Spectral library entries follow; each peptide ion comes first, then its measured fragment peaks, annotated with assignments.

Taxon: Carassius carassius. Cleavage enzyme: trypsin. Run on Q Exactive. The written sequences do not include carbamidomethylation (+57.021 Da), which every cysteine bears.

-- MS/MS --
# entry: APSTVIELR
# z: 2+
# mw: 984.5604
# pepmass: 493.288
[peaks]
    157.097 3 = internal PS-CO
    162.533 4
    167.081 3 = internal PS-H2O
    169.097 9 = b2
    173.128 2 = internal TV-CO
    175.119 7 = y1
    183.113 4 = internal TV-H2O
    185.092 4 = internal PS
    201.123 2 = internal TV
    226.119 3
    231.119 2
    256.129 3 = b3
    263.139 2
    268.129 4 = internal PST-H2O
    270.147 3
    277.253 2
    286.138 2 = internal PST
    288.202 15 = y2
    330.804 2
    339.165 3 = b4-H2O
    357.219 3
    377.779 2
    383.210 2
    417.245 9 = y3
    418.688 5
    418.819 2
    444.711 9
    530.329 46 = y4
    573.316 3
    613.352 3
    629.397 27 = y5
    646.354 4
    650.115 10
    730.443 37 = y6
    781.459 11
    799.462 5 = y7-H2O
    817.477 100 = y7
    827.461 5
    843.800 4
    914.535 40 = y8
Confidence: 0.99